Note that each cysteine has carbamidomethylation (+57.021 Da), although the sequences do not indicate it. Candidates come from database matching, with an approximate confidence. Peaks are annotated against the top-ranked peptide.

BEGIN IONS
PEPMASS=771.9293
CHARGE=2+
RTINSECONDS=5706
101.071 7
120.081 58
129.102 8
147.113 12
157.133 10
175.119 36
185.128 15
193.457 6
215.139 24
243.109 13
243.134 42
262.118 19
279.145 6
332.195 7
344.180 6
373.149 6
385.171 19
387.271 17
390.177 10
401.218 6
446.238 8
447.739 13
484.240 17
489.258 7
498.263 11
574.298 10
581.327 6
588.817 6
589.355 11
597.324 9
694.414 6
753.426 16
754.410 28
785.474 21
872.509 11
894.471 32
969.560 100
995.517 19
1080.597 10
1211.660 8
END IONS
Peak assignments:
147.113: y1 +K
589.355: y5
785.474: y7 +PV
872.509: y8 +S
969.560: y9 +P
1211.660: y11 +NQ
185.128: b2 +LA
332.195: b3 +F
446.238: b4 +N
574.298: b5 +Q
129.102: y1-18
1080.597: y10-17
597.324: y11-18^2
157.133: a2
215.139: int LE-28
243.109: int NQ
243.134: int LE
262.118: int FN
390.177: int FNQ
581.327: int PSPVSL
101.071: imm. Q
120.081: imm. F
Top hit: LAFNQPSPVSLLEK - 0.99
Modified residues: none
Elemental formula: C71H115N17O21
Theoretical neutral mass: 1541.8453 Da
Mass error: -0.8 ppm
Intensity explained: 62%
From protein: Fibrocystin-L (PKHD1L1, Q86WI1)
Observed mass: 1541.844 Da
Stretches of unproven order: L1-A2, P8-V9, S10-E13

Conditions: The sample analysed here came from Homo sapiens. Conditions of this sample: extract: depleted plasma, basic reversed-phase peptide fraction; fraction: 4. For digestion, trypsin was used. The peptide ions were fragmented by HCD.